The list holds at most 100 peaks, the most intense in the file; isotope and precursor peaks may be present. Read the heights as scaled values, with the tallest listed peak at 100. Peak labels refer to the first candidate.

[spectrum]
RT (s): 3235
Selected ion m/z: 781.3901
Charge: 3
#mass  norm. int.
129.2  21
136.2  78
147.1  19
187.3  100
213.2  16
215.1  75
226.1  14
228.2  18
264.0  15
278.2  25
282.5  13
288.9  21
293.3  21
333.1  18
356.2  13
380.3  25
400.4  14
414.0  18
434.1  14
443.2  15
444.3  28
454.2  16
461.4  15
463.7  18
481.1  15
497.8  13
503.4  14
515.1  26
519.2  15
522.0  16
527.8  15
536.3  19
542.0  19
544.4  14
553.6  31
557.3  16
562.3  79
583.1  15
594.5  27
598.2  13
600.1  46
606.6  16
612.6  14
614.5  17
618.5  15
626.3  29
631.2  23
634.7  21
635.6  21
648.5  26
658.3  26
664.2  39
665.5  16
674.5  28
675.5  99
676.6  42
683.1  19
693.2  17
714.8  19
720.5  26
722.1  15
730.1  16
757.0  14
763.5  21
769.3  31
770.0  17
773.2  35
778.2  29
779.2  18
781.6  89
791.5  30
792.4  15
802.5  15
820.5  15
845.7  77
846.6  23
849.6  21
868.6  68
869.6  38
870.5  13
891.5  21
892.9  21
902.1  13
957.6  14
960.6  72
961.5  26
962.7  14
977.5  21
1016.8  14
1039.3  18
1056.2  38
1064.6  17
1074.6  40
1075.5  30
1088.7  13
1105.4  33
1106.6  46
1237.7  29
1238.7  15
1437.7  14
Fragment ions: [(147.1, "y1 +K"), (333.1, "y3 +GE"), (461.4, "y4 +Q"), (562.3, "y5 +T"), (675.5, "y6 +I"), (845.7, "y8 +GL"), (960.6, "y9 +D"), (1074.6, "y10 +N"), (1237.7, "y11 +Y"), (1064.6, "y18^2"), (215.1, "b2 +TL"), (557.3, "b5 +VKD"), (720.5, "b6 +Y"), (849.6, "b7 +E"), (977.5, "b8 +Q"), (1105.4, "b9 +Q"), (553.6, "b9^2"), (778.2, "b13^2"), (129.2, "y1-H2O"), (444.3, "y4-NH3"), (187.3, "a2"), (136.2, "immonium Y"), (676.6, "y6 iso1"), (846.6, "y8 iso1"), (961.5, "y9 iso1"), (1075.5, "y10 iso1"), (1238.7, "y11 iso1")]
Best candidate: TLVKDYEQQYNDGLITQGEK (prob. 0.99)
PTMs: none | Formula: C102H160N26O37 | Matched intensity: 41% | Bonds covered: 15 of 19 | Taxon: Methylorubrum extorquens

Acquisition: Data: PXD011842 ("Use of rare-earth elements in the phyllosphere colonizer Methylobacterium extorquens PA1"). Sample source (organism): Methylorubrum extorquens PA1. Conditions of this sample: strain: PA1; material: bacterial cells; setting: in planta (Arabidopsis thaliana phyllosphere). Proteolytic enzyme: trypsin. Tandem mass spectra were obtained on Orbitrap Fusion by means of HCD fragmentation. The fragment scans are low resolution (about ±0.5 m/z).